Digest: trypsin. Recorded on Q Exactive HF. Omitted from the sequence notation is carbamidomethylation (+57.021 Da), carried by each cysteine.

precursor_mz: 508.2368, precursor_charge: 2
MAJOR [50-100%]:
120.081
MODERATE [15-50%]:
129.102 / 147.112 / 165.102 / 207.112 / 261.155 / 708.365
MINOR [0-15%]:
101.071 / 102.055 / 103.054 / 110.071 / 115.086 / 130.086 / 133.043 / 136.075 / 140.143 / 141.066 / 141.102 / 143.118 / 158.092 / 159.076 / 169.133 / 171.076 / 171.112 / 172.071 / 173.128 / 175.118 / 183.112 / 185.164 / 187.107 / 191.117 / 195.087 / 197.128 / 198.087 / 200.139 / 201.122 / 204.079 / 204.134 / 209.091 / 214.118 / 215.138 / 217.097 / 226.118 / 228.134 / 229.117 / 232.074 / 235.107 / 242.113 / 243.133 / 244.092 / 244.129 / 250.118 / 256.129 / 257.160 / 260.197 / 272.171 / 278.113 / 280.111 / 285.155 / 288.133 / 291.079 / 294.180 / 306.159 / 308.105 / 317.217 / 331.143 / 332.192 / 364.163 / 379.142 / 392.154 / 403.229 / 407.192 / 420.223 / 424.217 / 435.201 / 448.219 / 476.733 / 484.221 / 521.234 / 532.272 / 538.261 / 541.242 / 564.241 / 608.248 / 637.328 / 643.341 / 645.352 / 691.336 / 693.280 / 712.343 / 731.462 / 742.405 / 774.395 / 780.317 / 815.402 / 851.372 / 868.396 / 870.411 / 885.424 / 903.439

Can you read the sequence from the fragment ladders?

Neutral mass 1014.459 Da (precursor m/z 508.2368, 2+).

y ions read from the C-terminal end; the starting point is water plus a proton (19.018):
y1 147.112: +128.094 = K
y2 261.155: +114.043 = N
y3 424.217: +163.062 = Y
y4 538.261: +114.044 = N
y5 637.328: +99.067 = V
y6 708.365: +71.037 = A
y7 868.396: +160.031 = C(+57.02)
Remainder from the last y ion to MH+: 147.07 = F

b-ion series, N-terminus onward, starting at 1.007 (a proton):
b2 308.105: +307.098 = a gap consistent with C(+57.02) + F
b3 379.142: +71.037 = A

FCAVNYNK is the matched peptide, and its calculated mass is 1014.459 Da.

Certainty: almost certain
Annotation: y1 = 147.112, y2 = 261.155, y3 = 424.217, y4 = 538.261, y5 = 637.328, y6 = 708.365, y7 = 868.396, b2 = 308.105, b3 = 379.142, y1-18 = 129.102, y1-17 = 130.086, y2-17 = 244.129, y3-17 = 407.192, y4-17 = 521.234, y6-17 = 691.336, y7-17 = 851.372, a2 = 280.111, internal-AVN = 285.155, internal-CAV = 331.143, internal-NYN = 392.154, internal-AVNY = 448.219, immonium F = 120.081, immonium C(cam) = 133.043, immonium Y = 136.075
Probably mixed in: IEELEAAGGK, charge 2, m/z 508.77; its peaks: y2 = 204.134, b2 = 243.133, y4 = 332.192, y5 = 403.229, y6 = 532.272, y7 = 645.352, y8 = 774.395, b9 = 870.411, y9 = 903.439